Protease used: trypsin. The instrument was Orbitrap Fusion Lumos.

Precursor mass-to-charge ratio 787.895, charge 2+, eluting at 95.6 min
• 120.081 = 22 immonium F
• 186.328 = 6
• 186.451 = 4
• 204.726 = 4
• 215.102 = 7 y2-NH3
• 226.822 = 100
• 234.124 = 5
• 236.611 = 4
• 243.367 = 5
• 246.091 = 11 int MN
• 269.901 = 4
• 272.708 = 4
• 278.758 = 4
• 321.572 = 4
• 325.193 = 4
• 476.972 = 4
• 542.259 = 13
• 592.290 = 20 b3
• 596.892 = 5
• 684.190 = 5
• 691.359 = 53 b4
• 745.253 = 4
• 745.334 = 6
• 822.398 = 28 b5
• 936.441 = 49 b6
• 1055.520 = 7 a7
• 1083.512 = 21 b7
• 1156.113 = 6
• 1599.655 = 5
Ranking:
1. (tmtpro)-DGDVMNFLFNV (confidence 99%)
Precursor neutral mass: 1573.775 Da